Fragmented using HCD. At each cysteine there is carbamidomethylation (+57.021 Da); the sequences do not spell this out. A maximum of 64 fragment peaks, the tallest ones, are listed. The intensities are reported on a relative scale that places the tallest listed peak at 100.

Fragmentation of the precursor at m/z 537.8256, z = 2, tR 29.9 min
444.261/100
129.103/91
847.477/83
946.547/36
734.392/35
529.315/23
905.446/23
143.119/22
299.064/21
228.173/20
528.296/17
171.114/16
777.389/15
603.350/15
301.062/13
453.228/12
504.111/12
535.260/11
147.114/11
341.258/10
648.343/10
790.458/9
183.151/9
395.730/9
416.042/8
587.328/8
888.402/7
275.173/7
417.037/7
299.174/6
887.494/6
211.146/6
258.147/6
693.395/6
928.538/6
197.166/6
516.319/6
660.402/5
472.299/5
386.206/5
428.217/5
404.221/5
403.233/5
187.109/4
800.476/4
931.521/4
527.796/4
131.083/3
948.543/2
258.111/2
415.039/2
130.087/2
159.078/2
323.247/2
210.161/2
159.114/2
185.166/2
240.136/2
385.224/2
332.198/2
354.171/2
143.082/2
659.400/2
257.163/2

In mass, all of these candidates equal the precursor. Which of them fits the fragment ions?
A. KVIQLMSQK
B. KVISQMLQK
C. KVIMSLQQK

C, sequence KVIMSLQQK. The matched b and y ions number 9 for A, 9 for B and 13 for C.

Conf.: 0.99
Fragment annotation: y1-18 (129.103); y1-17 (130.087); y1 (147.114); b2-18 (210.161); b2-17 (211.146); b2 (228.173); y2-18 (257.163); y2-17 (258.147); y2 (275.173); b3-18 (323.247); b3 (341.258); y3-18 (385.224); y3-17 (386.206); y3 (403.233); b4 (472.299); y4 (516.319); p-17^2+ (529.315); y5 (603.350); y6 (734.392); b7 (800.476); y7 (847.477); b8 (928.538); y8 (946.547)